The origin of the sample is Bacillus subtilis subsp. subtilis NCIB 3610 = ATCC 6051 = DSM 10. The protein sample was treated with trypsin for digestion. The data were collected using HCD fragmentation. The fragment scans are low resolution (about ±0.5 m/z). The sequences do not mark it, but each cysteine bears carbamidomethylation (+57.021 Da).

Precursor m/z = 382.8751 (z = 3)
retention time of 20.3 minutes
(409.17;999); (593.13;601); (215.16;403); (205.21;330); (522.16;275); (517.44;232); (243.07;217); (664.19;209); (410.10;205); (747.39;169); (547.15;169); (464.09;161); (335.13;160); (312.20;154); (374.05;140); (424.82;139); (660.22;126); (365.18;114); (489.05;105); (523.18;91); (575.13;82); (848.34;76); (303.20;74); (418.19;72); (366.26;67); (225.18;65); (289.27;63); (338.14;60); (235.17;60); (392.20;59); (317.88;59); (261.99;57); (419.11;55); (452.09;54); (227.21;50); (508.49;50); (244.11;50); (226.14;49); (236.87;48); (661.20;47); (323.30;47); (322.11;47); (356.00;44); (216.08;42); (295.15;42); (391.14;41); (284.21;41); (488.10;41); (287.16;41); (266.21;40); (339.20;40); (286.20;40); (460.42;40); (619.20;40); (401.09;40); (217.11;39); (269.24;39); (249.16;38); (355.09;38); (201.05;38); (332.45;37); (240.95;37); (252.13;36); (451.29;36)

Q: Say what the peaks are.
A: 303.20 is y2; 418.19 is y3; 547.15 is y4; 660.22 is y5; 747.39 is y6; 374.05 is y6²⁺; 848.34 is y7; 424.82 is y7²⁺; 489.05 is y9²⁺; 517.44 is y10²⁺; 365.18 is b8²⁺ or y6-H2O²⁺; 661.20 is y5+i

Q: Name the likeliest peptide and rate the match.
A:
#1 LGGATSLEDRK | secure

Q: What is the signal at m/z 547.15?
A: The m/z 547.15 peak is y4, meaning the last 4 residues (EDRK), charge 1+.

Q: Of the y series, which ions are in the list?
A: y2, y3, y4, y5, y6, y7, y9 and y10.

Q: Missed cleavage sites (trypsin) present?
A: The chain stayed uncut after R10, which makes 1.